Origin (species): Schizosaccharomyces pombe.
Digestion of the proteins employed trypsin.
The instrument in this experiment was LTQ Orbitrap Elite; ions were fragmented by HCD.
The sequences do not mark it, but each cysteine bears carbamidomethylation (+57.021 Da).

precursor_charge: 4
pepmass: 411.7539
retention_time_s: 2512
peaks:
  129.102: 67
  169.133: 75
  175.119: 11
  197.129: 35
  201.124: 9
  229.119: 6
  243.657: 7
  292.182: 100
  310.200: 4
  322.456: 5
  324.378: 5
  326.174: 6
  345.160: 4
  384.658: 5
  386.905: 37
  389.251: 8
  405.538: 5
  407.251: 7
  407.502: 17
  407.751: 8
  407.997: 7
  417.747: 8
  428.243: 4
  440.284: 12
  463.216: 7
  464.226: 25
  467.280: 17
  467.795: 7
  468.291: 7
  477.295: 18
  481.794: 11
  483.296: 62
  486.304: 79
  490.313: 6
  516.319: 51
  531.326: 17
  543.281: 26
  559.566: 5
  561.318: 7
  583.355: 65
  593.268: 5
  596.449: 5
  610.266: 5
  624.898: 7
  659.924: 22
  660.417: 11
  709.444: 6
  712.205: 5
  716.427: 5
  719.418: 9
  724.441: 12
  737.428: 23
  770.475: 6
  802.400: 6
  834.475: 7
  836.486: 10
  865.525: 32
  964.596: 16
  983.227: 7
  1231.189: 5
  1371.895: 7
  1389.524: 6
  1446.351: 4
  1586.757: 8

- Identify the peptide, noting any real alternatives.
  {"PVEAIRPAVKPPTIR": "98%"}

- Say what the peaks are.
  y5++ (292.182), y4 (486.304), a2 (169.133), y5 (583.355), y13+++ (483.296), y14+++ (516.319), b11+++ (386.905), b2 (197.129), y12++ (659.924), b10++ (531.326), prec-NH3++++ (407.502), b9++ (467.280), y13++ (724.441), y12+++ (440.284), y1 (175.119), VE-CO internal (201.124), b8++ (417.747), prec-NH3++++ iso1 (407.751), y3 (389.251), prec-H2O++++ (407.251), y4-H2O (468.291), y4++ (243.657), b3 (326.174), VE internal (229.119)

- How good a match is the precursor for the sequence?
  m/z calculated: 411.7543. Resulting error: -1.1 ppm.

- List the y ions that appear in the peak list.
  y1, y3, y4, y5, y12, y13 and y14.

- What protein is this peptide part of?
  Large ribosomal subunit protein eL13 (rpl13, O74175), residues 50 to 64.